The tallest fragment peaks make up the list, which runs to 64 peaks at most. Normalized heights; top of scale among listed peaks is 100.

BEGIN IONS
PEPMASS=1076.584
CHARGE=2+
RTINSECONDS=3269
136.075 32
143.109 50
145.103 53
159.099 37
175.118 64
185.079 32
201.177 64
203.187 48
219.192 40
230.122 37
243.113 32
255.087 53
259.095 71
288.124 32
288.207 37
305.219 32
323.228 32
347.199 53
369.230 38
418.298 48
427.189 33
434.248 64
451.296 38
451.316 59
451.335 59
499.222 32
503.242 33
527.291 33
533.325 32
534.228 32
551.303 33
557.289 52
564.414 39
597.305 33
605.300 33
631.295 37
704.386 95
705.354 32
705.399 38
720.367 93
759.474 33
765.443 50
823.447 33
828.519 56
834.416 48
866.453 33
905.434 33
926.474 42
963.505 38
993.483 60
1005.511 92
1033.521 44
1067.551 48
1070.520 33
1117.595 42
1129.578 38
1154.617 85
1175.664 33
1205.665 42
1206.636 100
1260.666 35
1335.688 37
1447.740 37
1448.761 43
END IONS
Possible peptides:
1) (itraq8)-EVGDEISIPAFWESIR, probability 90%
Formula: C91[13C]7H150N23[15N]O30
Matched intensity: 14%
Backbone bonds with an ion: 7 of 15
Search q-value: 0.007
Order not shown by the fragments: G3-D4, I6-I8, P9-S14
Fragment matches: 175.118 (y1); 288.207 (y2); 1005.511 (y8); 1447.740 (y12); 434.248 (b1); 533.325 (b2); 834.416 (b5); 1067.551 (prec-H2O 2+)

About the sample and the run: The origin of the sample is Arachis hypogaea. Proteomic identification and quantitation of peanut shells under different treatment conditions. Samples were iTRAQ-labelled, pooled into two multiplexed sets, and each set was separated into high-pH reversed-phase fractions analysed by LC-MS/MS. Recorded for this sample: run type: fraction series; material: shell; extract: high-pH reversed-phase peptide fraction; itraq channels: mixed treatment conditions. Cleavage enzyme: trypsin. The measurements were made on TripleTOF 5600.